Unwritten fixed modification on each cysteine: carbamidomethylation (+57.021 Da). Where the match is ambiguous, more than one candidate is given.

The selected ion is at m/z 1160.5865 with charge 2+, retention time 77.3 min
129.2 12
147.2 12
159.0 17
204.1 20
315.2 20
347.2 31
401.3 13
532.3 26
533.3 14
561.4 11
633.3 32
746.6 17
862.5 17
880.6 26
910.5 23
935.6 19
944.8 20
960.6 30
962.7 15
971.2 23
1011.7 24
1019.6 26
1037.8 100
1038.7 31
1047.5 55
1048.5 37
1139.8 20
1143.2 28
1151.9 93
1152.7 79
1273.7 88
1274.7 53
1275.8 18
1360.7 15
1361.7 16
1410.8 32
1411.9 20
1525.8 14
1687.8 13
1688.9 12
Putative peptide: FVWQSFDHPTDTLLTGQSLK
Chance of being right: 99%
Formula: C107H158N26O32 | Calculated mass: 2319.1535 Da | Precursor error: +2.1 ppm | Intensity explained: 72% | Bonds covered: 12 of 19 | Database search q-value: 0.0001 | Observed mass: 2319.158 Da | Residues the ladder does not order: F1-V2, S5-F6, P9-D11, T12-L13, G16-Q17, S18-L19
Peak assignments:
| m/z | ion |
|---|---|
| 129.2 | y1-H2O |
| 147.2 | y1 |
| 159.0 | immonium W |
| 347.2 | y3 |
| 532.3 | y5 |
| 561.4 | b4 |
| 633.3 | y6 |
| 746.6 | y7 |
| 880.6 | y16++ |
| 910.5 | b7 |
| 935.6 | y17-H2O++ |
| 944.8 | y17++ |
| 960.6 | y9 |
| 1019.6 | a8 |
| 1037.8 | y18++ |
| 1047.5 | b8 |
| 1048.5 | b8 iso1 |
| 1151.9 | precursor-H2O++ |
| 1273.7 | y12 |
| 1274.7 | y12 iso1 |
| 1360.7 | b11 |
| 1361.7 | b11 iso1 |
| 1410.8 | y13 |
| 1411.9 | y13 iso1 |
| 1525.8 | y14 |
| 1687.8 | b14 |
| 1688.9 | b14 iso1 |

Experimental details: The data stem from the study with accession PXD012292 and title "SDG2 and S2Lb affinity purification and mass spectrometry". Sample origin: Arabidopsis thaliana. Affinity purification-mass spectrometry was used to identify proteins interacting with the Arabidopsis histone H3K4 methyltransferase SDG2 and the COMPASS-like subunit S2Lb. Immunoprecipitates from myc-SDG2 and S2Lb-GFP expressing seedlings were compared with wild-type seedling controls across biological replicates. The sample: material: seedlings; time: 10 days old. Proteins were subjected to digestion with trypsin. The experiment used Orbitrap Fusion as its mass spectrometer. Expect fragment mass errors of up to 0.5 m/z.